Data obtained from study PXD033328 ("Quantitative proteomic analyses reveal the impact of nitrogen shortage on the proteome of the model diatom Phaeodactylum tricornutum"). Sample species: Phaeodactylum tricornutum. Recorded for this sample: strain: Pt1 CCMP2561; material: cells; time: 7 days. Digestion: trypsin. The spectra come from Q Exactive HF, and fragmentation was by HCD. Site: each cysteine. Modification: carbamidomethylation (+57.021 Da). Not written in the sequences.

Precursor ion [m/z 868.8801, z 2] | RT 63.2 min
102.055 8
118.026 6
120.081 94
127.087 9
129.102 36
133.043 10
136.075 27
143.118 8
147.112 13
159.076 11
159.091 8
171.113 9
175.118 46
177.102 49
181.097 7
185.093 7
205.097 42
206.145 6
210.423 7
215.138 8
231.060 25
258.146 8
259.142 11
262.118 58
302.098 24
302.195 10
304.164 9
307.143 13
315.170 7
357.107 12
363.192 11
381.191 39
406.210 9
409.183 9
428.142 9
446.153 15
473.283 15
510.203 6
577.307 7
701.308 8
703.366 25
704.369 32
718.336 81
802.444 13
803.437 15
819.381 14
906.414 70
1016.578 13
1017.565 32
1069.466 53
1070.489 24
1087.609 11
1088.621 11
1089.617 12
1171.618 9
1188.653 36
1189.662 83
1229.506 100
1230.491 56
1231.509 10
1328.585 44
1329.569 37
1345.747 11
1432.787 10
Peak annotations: [(175.118, "y1 +R"), (718.336, "y6"), (819.381, "y7 +T"), (906.414, "y8 +S"), (1069.466, "y9 +Y"), (1229.506, "y10 +C"), (1328.585, "y11 +V"), (205.097, "b2 +GF"), (262.118, "b3 +G"), (409.183, "b4 +F"), (259.142, "y2-NH3"), (701.308, "y6-NH3"), (177.102, "a2"), (381.191, "a4"), (304.164, "internal GFV"), (510.203, "internal VCYS"), (102.055, "imm E"), (120.081, "imm F"), (133.043, "imm C(cam)"), (136.075, "imm Y")]
Rank 1: GFGFVCYSTPEESTR
How sure: high
PTMs: only the fixed ones; Elemental formula: C76H109N19O26S; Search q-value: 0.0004; Organism: Phaeodactylum tricornutum; Measured neutral mass: 1735.746 Da; Order not fixed by the main ion series: G1-F2, P10-T14